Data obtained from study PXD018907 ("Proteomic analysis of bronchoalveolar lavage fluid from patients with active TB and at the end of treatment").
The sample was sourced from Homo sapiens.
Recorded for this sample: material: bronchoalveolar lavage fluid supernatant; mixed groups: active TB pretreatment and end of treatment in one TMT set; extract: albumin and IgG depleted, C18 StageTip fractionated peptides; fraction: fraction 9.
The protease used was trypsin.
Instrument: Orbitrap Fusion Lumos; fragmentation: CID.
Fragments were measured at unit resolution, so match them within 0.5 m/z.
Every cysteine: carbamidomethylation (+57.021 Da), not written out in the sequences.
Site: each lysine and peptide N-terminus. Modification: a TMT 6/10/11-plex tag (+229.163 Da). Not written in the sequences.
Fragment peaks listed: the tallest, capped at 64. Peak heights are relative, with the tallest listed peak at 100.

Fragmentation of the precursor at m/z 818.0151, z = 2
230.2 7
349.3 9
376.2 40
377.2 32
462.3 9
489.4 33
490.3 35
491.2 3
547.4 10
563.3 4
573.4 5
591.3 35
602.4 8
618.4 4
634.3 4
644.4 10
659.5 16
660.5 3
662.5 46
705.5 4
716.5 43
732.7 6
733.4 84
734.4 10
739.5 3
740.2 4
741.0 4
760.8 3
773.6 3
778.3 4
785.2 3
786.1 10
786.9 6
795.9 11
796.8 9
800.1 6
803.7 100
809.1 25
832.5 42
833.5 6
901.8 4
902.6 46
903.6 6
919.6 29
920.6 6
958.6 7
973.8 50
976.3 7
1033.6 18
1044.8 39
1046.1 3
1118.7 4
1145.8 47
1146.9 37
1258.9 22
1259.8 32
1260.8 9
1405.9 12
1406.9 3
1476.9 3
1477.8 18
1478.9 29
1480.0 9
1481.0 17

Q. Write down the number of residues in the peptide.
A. The peptide has 12 residues.

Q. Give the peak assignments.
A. 376.2 -> y1 +K, 489.4 -> y2 +I, 602.4 -> y3 +I, 659.5 -> y4 +G, 716.5 -> y5 +G, 803.7 -> y6 +S, 902.6 -> y7 +V, 973.8 -> y8 +A, 1044.8 -> y9 +A, 1145.8 -> y10 +T, 1258.9 -> y11 +L, 490.3 -> b2 +FL, 591.3 -> b3 +T, 662.5 -> b4 +A, 733.4 -> b5 +A, 832.5 -> b6 +V, 919.6 -> b7 +S, 1033.6 -> b9 +GG, 1259.8 -> b11 +II, 644.4 -> b4-H2O, 958.6 -> b8-H2O, 349.3 -> a1, 462.3 -> a2, 563.3 -> a3, 634.3 -> a4, 705.5 -> a5, 1118.7 -> a10, 809.1 -> parent-H2O(2+), 491.2 -> b2 isotope, 660.5 -> y4 isotope, 734.4 -> b5 isotope, 833.5 -> b6 isotope, 903.6 -> y7 isotope, 920.6 -> b7 isotope, 1146.9 -> y10 isotope, 1260.8 -> b11 isotope

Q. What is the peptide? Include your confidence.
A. FLTAAVSGGIIK
Confidence: secure, 99%

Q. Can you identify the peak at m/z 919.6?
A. That's b7 at m/z 919.6, in other words the first 7 residues (FLTAAVS), charge 1+.

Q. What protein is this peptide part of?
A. Scavenger receptor cysteine-rich domain-containing protein DMBT1 (DMBT1, Q9UGM3), residues 2196 to 2207.

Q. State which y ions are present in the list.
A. y1, y2, y3, y4, y5, y6, y7, y8, y9, y10 and y11.

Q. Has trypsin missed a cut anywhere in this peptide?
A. Missed sites: 0.